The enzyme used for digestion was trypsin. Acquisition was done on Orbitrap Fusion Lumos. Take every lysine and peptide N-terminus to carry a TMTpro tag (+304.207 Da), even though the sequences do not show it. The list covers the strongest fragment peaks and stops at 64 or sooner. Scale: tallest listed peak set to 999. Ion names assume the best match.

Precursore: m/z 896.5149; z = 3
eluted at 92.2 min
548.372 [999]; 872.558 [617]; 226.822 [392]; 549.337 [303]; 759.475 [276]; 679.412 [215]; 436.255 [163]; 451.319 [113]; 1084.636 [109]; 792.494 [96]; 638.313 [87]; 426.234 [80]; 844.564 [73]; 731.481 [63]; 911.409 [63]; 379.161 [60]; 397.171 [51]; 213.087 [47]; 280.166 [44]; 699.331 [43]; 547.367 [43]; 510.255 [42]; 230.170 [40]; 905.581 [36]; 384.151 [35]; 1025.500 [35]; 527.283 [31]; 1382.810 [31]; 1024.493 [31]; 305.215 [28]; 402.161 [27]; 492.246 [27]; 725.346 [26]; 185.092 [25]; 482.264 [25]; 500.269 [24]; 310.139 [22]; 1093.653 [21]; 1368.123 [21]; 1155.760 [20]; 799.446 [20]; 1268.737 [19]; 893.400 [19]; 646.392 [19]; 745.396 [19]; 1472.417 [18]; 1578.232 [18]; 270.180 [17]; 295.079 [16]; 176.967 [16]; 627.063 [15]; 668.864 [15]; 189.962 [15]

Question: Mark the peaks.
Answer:
y1 +K 451.319
y2 +P 548.372
y3 +M 679.412
y4 +L 792.494
y5 +I 905.581
b1 +M 436.255
b2 +L 549.337
b3 +P 646.392
b4 +L 759.475
b5 +I 872.558
b7 +PD 1084.636
a4 731.481
a5 844.564
PS internal 185.092
PD internal 213.087
PDP internal 310.139
PDPS internal 397.171
QSGE internal 402.161
PSLQ internal 426.234
PDPSL internal 510.255
PDPSLQ internal 638.313
intact tag 305.215

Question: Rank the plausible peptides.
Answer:
- MLPLIPDPSLQSGEILMPK: 99%

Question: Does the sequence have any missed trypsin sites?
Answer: Missed cleavages: none.